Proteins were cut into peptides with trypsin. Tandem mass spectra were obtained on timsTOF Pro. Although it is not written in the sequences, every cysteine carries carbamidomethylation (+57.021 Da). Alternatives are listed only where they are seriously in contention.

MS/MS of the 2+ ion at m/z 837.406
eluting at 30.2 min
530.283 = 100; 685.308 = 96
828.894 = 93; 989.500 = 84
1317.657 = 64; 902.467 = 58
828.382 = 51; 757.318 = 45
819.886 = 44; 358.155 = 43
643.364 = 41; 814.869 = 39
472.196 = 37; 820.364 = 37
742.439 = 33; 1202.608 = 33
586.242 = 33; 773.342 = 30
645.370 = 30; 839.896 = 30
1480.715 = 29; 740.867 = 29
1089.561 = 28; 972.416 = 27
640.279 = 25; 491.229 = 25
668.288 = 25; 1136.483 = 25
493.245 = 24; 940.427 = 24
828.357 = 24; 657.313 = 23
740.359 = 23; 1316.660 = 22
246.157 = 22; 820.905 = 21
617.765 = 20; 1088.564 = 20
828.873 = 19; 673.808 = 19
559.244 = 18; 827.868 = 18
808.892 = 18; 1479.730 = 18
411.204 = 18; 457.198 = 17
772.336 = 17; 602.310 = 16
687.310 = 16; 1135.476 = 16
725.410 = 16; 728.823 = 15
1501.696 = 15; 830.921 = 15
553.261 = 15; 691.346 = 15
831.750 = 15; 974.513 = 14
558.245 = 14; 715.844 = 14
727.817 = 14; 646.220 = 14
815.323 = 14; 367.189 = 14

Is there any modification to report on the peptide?
No modifications to list.

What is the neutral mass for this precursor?
Subtract 1.00728 from the m/z and multiply the result by 2: 1672.797 Da.

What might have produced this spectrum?
- GHYNNVSCVIFHAR 99%

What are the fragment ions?
246.157 is y2; 358.155 is b3; 472.196 is b4; 491.229 is int(YNNV); 530.283 is y4; 558.245 is a5; 586.242 is b5; 643.364 is y5; 657.313 is a6; 668.288 is b6-NH3; 685.308 is b6; 725.410 is y6-NH3; 740.359 is y12 2+; 740.867 is y12 2+ isotope; 742.439 is y6; 772.336 is b7; 808.892 is y13 2+; 828.382 is prec-H2O 2+; 828.894 is prec-NH3 2+; 902.467 is y7; 989.500 is y8; 1088.564 is y9; 1202.608 is y10; 1316.660 is y11; 1479.730 is y12

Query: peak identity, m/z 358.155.
That's b3 at m/z 358.155, in other words the first 3 residues (GHY), charge 1+.

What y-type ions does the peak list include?
y2, y4, y5, y6, y7, y8, y9, y10, y11, y12 and y13.

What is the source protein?
Coatomer subunit alpha (XAT740_LOCUS15964, A0A814KRY4, Adineta ricciae), residues 250 to 263 (shared; other genes: 7).